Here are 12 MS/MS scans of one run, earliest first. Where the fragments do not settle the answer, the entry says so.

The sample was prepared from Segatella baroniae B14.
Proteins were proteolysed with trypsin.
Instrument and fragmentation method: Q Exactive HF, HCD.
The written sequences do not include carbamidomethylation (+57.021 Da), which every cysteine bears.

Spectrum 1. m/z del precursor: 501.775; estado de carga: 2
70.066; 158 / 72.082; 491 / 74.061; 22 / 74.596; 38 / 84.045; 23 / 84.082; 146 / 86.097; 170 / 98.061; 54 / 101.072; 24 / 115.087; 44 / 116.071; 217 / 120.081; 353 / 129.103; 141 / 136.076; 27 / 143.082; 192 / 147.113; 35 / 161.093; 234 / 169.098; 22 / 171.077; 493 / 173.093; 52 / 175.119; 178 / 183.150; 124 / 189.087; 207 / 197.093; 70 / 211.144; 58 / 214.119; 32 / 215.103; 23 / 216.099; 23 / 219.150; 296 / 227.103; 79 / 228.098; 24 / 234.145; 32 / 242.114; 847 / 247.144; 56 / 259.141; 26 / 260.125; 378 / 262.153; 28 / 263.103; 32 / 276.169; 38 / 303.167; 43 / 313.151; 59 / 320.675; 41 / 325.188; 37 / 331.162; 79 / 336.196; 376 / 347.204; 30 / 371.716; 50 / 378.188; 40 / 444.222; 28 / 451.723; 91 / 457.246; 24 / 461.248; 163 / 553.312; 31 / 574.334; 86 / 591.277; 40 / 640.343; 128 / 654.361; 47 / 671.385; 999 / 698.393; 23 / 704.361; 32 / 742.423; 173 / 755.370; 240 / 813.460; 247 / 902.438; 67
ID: STAAPINATR with an M+1 precursor
Probability: 0.99
Modifications: none; Theoretical neutral mass: 1000.5302 Da; Bond coverage: 8 of 9; Protein match: Uncharacterized protein (PBR_0122, D8DXT7); Residues: 156-165; Neutral mass: 1001.535 Da (M+1 peak); Order not fixed by the main ion series: S1-T2
Ion assignments:
ion	m/z
y6	671.385
b3-18	242.114
b2-18	171.077
b3	260.125
y6^2	336.196
y8	813.460
a2	161.093
b2	189.087
int(AA)	143.082
y1	175.119
y7	742.423
imm L/I	86.097
y4	461.248
imm P	70.066
int(PI-28)	183.150
y5	574.334
b4	331.162
b4-18	313.151
int(PI)	211.144
int(TA)	173.093
y7^2	371.716
y6-17	654.361
int(AA-28)	115.087
a4	303.167
y2	276.169
int(PIN)	325.188
y3	347.204
y4-17	444.222
y2-17	259.141
int(AP)	169.098
imm T	74.061

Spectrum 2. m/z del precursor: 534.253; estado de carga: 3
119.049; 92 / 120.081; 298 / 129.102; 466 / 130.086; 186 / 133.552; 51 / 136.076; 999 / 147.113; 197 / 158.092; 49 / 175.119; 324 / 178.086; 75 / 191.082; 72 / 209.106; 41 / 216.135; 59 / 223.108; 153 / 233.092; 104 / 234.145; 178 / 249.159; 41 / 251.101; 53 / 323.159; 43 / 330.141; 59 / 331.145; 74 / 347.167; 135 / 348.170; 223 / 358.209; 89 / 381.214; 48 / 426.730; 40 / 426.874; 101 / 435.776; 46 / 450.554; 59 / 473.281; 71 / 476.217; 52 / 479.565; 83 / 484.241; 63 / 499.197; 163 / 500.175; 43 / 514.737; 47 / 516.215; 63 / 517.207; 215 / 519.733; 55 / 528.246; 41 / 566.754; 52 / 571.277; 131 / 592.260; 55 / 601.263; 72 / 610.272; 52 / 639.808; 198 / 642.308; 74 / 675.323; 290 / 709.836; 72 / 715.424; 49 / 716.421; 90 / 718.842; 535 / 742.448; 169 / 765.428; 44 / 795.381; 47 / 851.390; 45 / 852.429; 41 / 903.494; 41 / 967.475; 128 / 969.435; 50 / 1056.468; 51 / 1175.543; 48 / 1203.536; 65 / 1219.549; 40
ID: YSAHLRDDSSSFSK with an M+1 precursor
Probability: 0.99
Modifications: none; Theoretical neutral mass: 1598.7325 Da; Bond coverage: 10 of 13; Protein match: Putative lipoprotein (PBR_1095, D8E006); Residues: 459-472; Neutral mass: 1599.737 Da (M+1 peak); Order not fixed by the main ion series: R6-D8
Ion assignments:
ion	m/z
imm Y	136.076
y13^2	718.842
y1-18	129.102
imm F	120.081
y12^2	675.323
y11^2	639.808
y1	147.113
y1-17	130.086
y2	234.145
a2	223.108
y10^2	571.277
b2-18	233.092
y11^3	426.874
y13^3	479.565
y6	642.308
y13-18^2	709.836
b11-18^2	601.263
y12^3	450.554
y2-18	216.135
b2	251.101
b10^2	566.754
b11^2	610.272
y3	381.214
y9^2	514.737
parent-17^3	528.246
b11	1219.549

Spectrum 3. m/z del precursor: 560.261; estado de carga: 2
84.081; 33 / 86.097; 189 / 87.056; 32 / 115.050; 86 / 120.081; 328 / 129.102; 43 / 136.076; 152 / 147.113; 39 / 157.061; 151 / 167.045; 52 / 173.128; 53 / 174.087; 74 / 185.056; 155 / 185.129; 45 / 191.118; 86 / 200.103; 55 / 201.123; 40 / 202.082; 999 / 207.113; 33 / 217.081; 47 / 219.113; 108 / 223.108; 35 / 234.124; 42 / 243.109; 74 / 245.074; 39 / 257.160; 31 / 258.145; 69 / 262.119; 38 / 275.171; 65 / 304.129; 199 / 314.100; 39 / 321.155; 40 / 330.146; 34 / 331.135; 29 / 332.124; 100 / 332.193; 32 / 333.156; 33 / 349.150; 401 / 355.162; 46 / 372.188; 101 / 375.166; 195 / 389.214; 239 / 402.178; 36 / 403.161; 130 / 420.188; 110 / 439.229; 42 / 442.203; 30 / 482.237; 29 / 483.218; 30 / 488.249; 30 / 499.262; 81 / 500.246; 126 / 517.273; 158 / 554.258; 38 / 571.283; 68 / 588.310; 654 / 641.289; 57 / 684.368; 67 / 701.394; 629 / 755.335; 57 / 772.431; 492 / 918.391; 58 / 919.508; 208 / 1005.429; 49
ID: LSYNSDYTR with an M+1 precursor
Probability: 0.90
Modifications: none; Theoretical neutral mass: 1117.5040 Da; Bond coverage: 6 of 8; Protein match: Outer membrane protein transport protein (Ompp1/fadl/todx) (PBR_2302, D8DU37); Residues: 498-506; Neutral mass: 1118.507 Da (M+1 peak); Order not fixed by the main ion series: Y7-R9
Ion assignments:
ion	m/z
imm L/I	86.097
imm Y	136.076
y7	918.391
y6	755.335
y5	641.289
a2	173.128
y8	1005.429
y3	439.229
b2	201.123
y4	554.258
imm N	87.056

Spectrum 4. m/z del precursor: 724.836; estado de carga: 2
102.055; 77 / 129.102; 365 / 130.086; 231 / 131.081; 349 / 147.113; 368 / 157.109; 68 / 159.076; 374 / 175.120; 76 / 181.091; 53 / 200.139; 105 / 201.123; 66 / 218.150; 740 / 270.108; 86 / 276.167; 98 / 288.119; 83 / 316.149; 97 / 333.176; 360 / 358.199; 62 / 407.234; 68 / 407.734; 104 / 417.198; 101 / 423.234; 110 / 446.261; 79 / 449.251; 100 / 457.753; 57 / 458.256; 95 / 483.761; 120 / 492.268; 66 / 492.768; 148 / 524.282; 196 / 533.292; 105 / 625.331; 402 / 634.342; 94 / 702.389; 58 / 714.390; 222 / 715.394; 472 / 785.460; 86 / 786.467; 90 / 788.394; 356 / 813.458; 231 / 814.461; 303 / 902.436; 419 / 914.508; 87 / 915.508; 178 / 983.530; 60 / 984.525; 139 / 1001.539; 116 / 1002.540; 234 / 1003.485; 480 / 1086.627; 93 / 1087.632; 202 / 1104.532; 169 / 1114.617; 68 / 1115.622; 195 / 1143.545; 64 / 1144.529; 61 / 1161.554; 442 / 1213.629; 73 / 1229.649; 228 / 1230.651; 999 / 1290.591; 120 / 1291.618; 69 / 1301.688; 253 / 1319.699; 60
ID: SAEGTTNYTTFTR
Probability: 0.99
Modifications: none; Theoretical neutral mass: 1447.6579 Da; Bond coverage: 11 of 12; Protein match: TonB-dependent receptor, plug (PBR_1734, D8DW13); Residues: 518-530; Neutral mass: 1447.657 Da; Order not fixed by the main ion series: S1-A2
Ion assignments:
ion	m/z
y8	1003.485
y10	1161.554
y7	902.436
y5	625.331
b2	159.076
y6	788.394
a2	131.081
y4	524.282
y9	1104.532
y11	1290.591
y3	423.234
y2	276.167
b3-18	270.108
b3	288.119
imm E	102.055
y1	175.120
y1-18	157.109
y10-18	1143.545
y10-17	1144.529

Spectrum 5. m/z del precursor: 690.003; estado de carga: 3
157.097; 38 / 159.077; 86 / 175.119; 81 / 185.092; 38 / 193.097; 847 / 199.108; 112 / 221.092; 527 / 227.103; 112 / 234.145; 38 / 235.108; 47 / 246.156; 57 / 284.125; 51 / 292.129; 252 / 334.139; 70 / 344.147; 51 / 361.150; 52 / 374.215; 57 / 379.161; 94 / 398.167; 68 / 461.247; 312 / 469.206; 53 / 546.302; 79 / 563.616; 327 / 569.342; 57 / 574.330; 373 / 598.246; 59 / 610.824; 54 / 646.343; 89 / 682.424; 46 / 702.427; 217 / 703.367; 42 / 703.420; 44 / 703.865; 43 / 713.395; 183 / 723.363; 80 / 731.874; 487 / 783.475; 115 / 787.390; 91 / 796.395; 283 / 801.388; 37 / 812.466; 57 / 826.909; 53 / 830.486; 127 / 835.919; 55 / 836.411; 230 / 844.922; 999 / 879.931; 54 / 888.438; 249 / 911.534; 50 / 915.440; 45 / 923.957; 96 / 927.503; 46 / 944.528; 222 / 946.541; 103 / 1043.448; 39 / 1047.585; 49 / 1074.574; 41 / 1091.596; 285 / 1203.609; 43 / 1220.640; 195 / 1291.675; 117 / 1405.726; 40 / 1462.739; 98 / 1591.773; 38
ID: GYASPEGNAEFNQKLSQAR with an M+1 precursor
Probability: 0.99
Modifications: none; Theoretical neutral mass: 2065.9817 Da; Bond coverage: 17 of 18; Protein match: Putative immunoreactive 43 kDa antigen PG32 (PBR_2501, D8DZE1); Residues: 312-330; Neutral mass: 2066.987 Da (M+1 peak); Order not fixed by the main ion series: G1-Y2
Ion assignments:
ion	m/z
y15^2	844.922
a2	193.097
b2	221.092
y13^2	731.874
y5	574.330
y4	461.247
y9	1091.596
y14^2	796.395
b3	292.129
y16^2	888.438
y15-17^2	836.411
y8	944.528
y6	702.427
y10	1220.640
y7	830.486
y11	1291.675
int(PE-28)	199.108
int(PE)	227.103
y13	1462.739
y17^2	923.957
b4	379.161
y14-18^2	787.390
y11^2	646.343
int(AS)	159.077
y1	175.119
y13-17^2	723.363
y9^2	546.302
int(PEGN)	398.167
int(PEGNAE)	598.246
y2	246.156
y7-18	812.466
y3	374.215
y15-18^2	835.919
y10^2	610.824
y16-17^2	879.931
int(PEGNA)	469.206
b4-18	361.150
int(PEG)	284.125
int(YA)	235.108
y8-17	927.503
y17-17^2	915.440
y12^2 isotope	703.865
y10-17	1203.609
y12^2	703.367
y9-17	1074.574
y12	1405.726
int(SP)	185.092
int(SP-28)	157.097
y14	1591.773

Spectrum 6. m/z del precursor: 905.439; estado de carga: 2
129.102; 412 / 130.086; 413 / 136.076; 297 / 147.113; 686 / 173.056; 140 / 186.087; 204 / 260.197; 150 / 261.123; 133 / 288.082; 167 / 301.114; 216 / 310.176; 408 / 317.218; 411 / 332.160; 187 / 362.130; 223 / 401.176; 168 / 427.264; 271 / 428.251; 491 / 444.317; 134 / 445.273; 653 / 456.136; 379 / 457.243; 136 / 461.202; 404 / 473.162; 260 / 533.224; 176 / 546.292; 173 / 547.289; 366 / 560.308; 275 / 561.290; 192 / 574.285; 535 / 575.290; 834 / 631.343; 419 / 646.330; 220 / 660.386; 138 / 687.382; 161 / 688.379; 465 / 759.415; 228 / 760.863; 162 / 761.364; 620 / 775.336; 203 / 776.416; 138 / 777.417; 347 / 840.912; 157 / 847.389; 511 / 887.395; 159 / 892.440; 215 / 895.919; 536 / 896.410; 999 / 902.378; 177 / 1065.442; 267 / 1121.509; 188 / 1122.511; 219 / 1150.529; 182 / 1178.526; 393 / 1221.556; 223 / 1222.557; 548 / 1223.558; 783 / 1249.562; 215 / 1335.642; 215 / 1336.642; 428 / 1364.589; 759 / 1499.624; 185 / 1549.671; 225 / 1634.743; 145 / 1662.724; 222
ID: ERDCINNYIADQGIK with an M+1 precursor
Probability: 0.99
Modifications: only the fixed ones; Theoretical neutral mass: 1807.8523 Da; Bond coverage: 9 of 14; Protein match: Uncharacterized protein (PBR_2839, D8DT86); Residues: 33-47; Neutral mass: 1808.863 Da (M+1 peak); Order not fixed by the main ion series: E1-D3, C4-N7
Ion assignments:
ion	m/z
b11	1364.589
y1	147.113
y4	445.273
y4-17	428.251
y6	631.343
y1-17	130.086
y1-18	129.102
y3	317.218
b9	1178.526
imm Y	136.076
y5	560.308
y4-18	427.264
b8	1065.442
b13	1549.671
int(DQG)	301.114
b10	1249.562
b13^2	775.336
a9	1150.529
b7	902.378
b8^2	533.224
b3	401.176
y2	260.197

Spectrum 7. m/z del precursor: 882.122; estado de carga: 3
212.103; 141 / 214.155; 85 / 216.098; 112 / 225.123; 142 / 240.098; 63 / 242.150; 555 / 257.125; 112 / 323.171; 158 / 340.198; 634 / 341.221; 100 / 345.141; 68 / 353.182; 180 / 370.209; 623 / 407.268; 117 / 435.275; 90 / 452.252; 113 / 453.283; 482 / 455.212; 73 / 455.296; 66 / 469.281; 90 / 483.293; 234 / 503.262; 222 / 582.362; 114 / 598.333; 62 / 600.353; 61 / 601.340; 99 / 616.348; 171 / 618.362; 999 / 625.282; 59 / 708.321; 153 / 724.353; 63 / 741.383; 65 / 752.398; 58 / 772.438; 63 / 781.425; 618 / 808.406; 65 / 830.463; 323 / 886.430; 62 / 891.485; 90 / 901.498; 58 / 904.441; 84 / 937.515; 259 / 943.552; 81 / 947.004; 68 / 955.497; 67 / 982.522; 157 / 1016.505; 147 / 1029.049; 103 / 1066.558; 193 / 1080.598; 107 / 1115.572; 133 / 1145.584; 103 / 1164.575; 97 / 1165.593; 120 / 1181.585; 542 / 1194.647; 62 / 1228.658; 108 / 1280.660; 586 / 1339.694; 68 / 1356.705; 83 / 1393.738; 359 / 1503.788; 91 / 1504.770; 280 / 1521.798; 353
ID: SQEELFQTSDVVSLHIPATAETIK with an M+1 precursor
Probability: 0.80
Alternative assignments: anything else, 0.20
Neutral mass: 2643.344 Da (M+1 peak)
Ion assignments:
ion	m/z
y8	830.463
b2	216.098
y10	1080.598
y19^2	1029.049
y17^2	891.485
y9	943.552
b3	345.141
y18-17^2	947.004

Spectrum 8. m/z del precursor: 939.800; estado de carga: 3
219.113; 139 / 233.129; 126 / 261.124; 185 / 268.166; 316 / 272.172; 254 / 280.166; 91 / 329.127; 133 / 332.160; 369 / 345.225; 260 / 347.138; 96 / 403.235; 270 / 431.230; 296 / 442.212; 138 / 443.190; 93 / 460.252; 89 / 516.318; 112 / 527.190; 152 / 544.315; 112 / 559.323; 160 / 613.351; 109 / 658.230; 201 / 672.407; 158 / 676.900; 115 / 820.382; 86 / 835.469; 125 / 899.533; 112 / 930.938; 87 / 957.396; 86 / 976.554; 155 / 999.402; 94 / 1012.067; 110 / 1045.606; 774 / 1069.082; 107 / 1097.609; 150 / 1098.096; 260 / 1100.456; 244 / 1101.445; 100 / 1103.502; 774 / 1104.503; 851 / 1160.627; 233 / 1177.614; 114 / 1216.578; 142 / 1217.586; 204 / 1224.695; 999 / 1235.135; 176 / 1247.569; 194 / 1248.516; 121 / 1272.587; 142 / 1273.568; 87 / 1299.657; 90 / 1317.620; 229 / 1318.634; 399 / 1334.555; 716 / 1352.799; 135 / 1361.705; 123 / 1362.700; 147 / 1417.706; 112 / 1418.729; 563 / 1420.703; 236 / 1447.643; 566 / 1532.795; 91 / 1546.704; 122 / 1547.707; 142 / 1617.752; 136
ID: FAEDCGNASDAAAALKPGEALLLENLR with an M+1 precursor
Probability: 0.90
Modifications: only the fixed ones; Theoretical neutral mass: 2815.3811 Da; Bond coverage: 9 of 26; Protein match: Phosphoglycerate kinase (pgk, D8DY78); Residues: 88-114; Neutral mass: 2816.378 Da (M+1 peak); Order not fixed by the main ion series: F1-A2, S9-L15, P17-R27
Ion assignments:
ion	m/z
y11	1224.695
y24^2	1235.135
y19^2	976.554
y22^2	1097.609
b2	219.113
y12	1352.799
y12^2	676.900
y23^2	1177.614
y20^2	1012.067
y21^2	1069.082
y25^2	1299.657

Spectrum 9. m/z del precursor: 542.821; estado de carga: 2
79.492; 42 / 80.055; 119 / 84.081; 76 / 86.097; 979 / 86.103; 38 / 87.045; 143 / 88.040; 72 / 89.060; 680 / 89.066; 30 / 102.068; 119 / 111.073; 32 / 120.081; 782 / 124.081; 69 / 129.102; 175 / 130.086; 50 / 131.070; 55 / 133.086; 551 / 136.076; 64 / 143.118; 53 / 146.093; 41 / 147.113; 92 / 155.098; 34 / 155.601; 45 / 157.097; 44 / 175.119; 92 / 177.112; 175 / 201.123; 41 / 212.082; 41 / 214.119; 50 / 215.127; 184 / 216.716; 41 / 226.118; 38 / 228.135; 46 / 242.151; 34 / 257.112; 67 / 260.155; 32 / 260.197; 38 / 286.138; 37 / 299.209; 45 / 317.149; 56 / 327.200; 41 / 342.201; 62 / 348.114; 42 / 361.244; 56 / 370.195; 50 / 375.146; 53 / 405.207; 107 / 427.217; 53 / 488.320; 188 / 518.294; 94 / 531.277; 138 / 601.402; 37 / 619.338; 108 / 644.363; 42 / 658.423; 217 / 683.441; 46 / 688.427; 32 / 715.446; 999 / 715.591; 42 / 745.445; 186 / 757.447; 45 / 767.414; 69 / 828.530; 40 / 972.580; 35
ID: [Formyl]-IDIGGISLIR
Probability: 0.85
Alternative assignments: anything else, 0.15
Modifications: formylation on the N-terminus; Theoretical neutral mass: 1083.6288 Da; Bond coverage: 6 of 9; Protein match: Phosphoribosylaminoimidazolecarboxamide formyltransferase/IMP cyclohydrolase (purH_1, D8DZZ6); Residues: 127-136; Neutral mass: 1083.627 Da; Order not fixed by the main ion series: I1-D2, S7-I9
Ion assignments:
ion	m/z
y7	715.446
imm L/I	86.097
y6	658.423
y4	488.320
y1	175.119
imm D	88.040
b2	257.112
a3	342.201
b4	427.217
b3	370.195
int(IGG)	228.135
y8	828.530
y5	601.402
int(DIG)	286.138

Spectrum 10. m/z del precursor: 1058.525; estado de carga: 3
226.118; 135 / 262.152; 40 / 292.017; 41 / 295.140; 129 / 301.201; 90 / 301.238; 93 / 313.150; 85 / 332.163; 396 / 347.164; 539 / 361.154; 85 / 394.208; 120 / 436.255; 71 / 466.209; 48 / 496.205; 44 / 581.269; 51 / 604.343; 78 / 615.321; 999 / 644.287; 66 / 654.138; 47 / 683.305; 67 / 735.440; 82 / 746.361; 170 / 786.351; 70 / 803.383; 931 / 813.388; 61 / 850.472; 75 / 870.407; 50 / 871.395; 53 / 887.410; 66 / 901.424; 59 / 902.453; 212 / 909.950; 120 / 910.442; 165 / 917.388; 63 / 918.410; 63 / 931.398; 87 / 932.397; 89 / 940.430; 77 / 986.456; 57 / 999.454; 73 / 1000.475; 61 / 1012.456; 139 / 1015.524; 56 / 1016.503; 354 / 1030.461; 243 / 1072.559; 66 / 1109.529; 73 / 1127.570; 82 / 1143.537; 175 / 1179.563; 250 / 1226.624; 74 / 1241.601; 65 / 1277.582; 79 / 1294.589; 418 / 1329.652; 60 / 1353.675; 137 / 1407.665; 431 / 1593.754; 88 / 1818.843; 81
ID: LSADDWGWVLPLPQSVIDYNVGMPQNTR with an M+2 precursor
Probability: 0.85
Alternative assignments: anything else, 0.15
Modifications: none; Theoretical neutral mass: 3170.5495 Da; Bond coverage: 13 of 27; Protein match: RagB/SusD domain protein (PBR_0102, D8E0Q2); Residues: 509-536; Neutral mass: 3172.553 Da (M+2 peak); Order not fixed by the main ion series: L1-W8, P11-L12, P13-Q14, S15-V16, P24-R28
Ion assignments:
ion	m/z
y5	615.321
y7	803.383
y12	1407.665
y11	1294.589
y9	1016.503
y10	1179.563
b9	1030.461
y8	902.453
b10	1143.537
y6	746.361
b9-18	1012.456
b12	1353.675
int(PQ)	226.118
int(PQS-18)	295.140
y16^2	909.950
b8 isotope	932.397
y14	1593.754
b8	931.398
int(PQS)	313.150
y11-17	1277.582
y9-17	999.454
int(PLPQ)	436.255
y7-17	786.351
y16-17^2	901.424
y10-18^2	581.269

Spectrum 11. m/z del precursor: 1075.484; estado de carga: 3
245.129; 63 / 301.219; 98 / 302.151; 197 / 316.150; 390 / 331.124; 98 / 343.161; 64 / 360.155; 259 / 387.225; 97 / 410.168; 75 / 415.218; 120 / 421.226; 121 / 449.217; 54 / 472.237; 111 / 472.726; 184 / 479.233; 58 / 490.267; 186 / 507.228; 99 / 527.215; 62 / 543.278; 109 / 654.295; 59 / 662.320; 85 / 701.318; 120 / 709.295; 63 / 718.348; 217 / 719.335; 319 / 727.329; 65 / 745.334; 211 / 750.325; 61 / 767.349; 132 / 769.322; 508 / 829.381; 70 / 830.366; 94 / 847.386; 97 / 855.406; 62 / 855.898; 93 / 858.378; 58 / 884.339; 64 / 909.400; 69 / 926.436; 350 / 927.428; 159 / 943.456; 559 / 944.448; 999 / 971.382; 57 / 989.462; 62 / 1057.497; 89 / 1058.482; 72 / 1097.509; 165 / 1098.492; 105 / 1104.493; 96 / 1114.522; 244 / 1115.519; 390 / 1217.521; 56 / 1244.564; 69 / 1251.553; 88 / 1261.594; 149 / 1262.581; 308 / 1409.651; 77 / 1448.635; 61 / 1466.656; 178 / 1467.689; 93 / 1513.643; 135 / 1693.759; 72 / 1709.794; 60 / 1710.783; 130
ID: TVDVQSDPFDFFDPFGFFGNPQGGN[Deamidated]GGTQK with an M+1 precursor
Probability: 0.90
Modifications: deamidation on N25; Theoretical neutral mass: 3222.4207 Da; Bond coverage: 18 of 29; Protein match: Probable periplasmic serine endoprotease DegP-like (htrA, D8DWJ3); Residues: 68-97; Neutral mass: 3223.430 Da (M+1 peak); Order not fixed by the main ion series: T1-D3, S6-D7, P8-F9, F12-D13, P14-F15, G24-N25, G26-K30
Ion assignments:
ion	m/z
y10	944.448
int(PFDFFD)	769.322
b3	316.150
y12	1115.519
y10-18	926.436
y8	719.335
y13	1262.581
int(DPF)	360.155
b7	745.334
int(PFG)	302.151
y5	490.267
y10^2	472.726
y15	1466.656
y12-18	1097.509
y10-17	927.428
b13	1513.643
y17	1710.783
b4	415.218
y8-18	701.318
b5	543.278
y12-17	1098.492
int(PFDF)	507.228
int(QSD)	331.124
y9	847.386
a4	387.225
b10	1104.493
y9-17	830.366
y17^2	855.898
b11	1251.553
y7	662.320
y14	1409.651
y17-17	1693.759
y11	1058.482
y9-18	829.381
y13-18	1244.564
b7-18	727.329
int(DVQ)	343.161
int(PF)	245.129
b9	989.462
y15-18	1448.635
int(PFDFF)	654.295
int(PFGF)	449.217

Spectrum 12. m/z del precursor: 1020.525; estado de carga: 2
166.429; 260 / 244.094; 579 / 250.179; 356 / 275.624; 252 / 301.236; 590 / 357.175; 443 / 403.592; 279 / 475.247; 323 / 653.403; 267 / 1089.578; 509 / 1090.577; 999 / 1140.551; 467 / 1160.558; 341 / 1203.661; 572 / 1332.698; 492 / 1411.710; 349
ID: NELGLTATVEEVMTSFLGK with an M+1 precursor
Probability: 0.60
Alternative assignments: anything else, 0.40
Neutral mass: 2039.035 Da (M+1 peak)
Ion assignments:
ion	m/z
b2	244.094
y10	1140.551
b3	357.175
y13	1411.710